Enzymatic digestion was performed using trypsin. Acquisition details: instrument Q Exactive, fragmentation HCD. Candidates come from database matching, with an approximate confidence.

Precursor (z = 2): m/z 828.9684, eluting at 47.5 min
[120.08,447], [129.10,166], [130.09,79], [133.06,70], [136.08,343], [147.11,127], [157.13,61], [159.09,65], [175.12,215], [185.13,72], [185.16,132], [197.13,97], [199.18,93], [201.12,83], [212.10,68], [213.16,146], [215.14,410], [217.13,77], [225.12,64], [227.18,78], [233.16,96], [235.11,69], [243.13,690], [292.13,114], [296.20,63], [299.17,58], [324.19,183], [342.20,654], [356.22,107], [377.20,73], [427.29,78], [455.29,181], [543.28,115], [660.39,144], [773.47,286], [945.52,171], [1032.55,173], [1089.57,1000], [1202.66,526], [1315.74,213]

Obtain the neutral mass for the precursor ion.
1655.922 Da = 2 × (m/z − 1.00728).

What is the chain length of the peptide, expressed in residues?
It contains 16 residues.

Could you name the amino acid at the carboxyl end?
The residue is arginine (R).

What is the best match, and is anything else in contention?
- EIVILGSGDIGLIMAR (prob. 99%)

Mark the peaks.
ion	m/z
y1	175.12
internal IV-CO	185.16
internal IL-CO	199.18
internal IV	213.16
a2	215.14
b2-H2O	225.12
internal IL	227.18
b2	243.13
b3-H2O	324.19
b3	342.20
y3	377.20
a4	427.29
b4	455.29
y6	660.39
y7	773.47
y9	945.52
y10	1032.55
y11	1089.57
y12	1202.66
y13	1315.74

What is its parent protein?
FAD-dependent pyridine nucleotide-disulfide oxidoreductase (TEPIRE1_0626, F4LVR4, Tepidanaerobacter acetatoxydans), residues 156 to 171.